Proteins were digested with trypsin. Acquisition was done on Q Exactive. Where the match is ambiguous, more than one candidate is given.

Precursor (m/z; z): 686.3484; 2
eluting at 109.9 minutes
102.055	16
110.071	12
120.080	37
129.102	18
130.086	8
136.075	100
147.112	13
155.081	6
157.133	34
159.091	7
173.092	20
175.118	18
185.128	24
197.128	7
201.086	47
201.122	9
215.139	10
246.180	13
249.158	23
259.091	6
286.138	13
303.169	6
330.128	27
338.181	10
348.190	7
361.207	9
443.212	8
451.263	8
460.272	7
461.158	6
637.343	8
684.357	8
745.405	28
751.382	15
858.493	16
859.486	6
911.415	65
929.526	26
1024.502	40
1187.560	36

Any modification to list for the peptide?
Yes, as follows: carbamidomethylation on C5.

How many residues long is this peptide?
10 residues long.

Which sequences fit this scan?
ALYLC[Carbamidomethyl]NWIYR - secure, 99%

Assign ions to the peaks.
136.075 [Y immonium]; 911.415 [y6]; 1024.502 [y7]; 1187.560 [y8]; 157.133 [a2]; 185.128 [b2]; 175.118 [y1]; 751.382 [y5]; 338.181 [y2]; 637.343 [y4]; 451.263 [y3]; 159.091 [W immonium]; 348.190 [b3]; 461.158 [int(C[Carbamidomethyl]NW)]
Likely co-fragmented peptide: AEEIALGDIVDVK (2+, m/z 686.37): 147.112 [y1]; 201.086 [b2]; 246.180 [y2]; 330.128 [b3]; 361.207 [y3]; 443.212 [b4]; 460.272 [y4]; 684.357 [b7]; 745.405 [y7]; 858.493 [y8]; 929.526 [y9]